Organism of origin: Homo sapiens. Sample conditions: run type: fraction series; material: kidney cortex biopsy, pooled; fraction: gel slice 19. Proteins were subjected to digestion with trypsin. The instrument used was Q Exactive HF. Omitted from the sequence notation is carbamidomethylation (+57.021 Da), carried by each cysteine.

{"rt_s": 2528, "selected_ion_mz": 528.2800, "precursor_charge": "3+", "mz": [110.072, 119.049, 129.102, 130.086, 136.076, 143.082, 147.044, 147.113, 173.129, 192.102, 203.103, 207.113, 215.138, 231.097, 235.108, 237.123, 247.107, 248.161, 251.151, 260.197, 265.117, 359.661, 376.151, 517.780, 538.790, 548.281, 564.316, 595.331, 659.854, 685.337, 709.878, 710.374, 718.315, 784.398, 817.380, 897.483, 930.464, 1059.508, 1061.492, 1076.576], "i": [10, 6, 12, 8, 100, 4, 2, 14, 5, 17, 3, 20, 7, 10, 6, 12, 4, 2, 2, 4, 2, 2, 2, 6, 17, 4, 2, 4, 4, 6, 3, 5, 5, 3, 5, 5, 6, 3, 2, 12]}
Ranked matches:
#1 YTELPYGREDVLK (prob. 0.90)
Modified residues: none
Monoisotopic mass: 1581.8039 Da
Precursor mass error: +9.0 ppm
Matched intensity: 63%
Bonds covered: 6 of 12
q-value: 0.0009
Protein: Cathepsin S (CTSS, P25774)
Location: 227-239
Measured neutral mass: 1581.818 Da
Residues whose order the peaks leave open: P5-V11
Fragment annotation: {"136.076": "imm Y", "538.790": "y9^2", "147.113": "y1", "1076.576": "y9", "129.102": "y1-18", "237.123": "a2", "231.097": "internal-TE", "130.086": "y1-17", "718.315": "internal-PYGRED", "710.374": "y12^2", "595.331": "y10^2", "247.107": "b2-18", "260.197": "y2", "659.854": "y11^2", "203.103": "internal-TE-28", "265.117": "b2", "376.151": "b3-18"}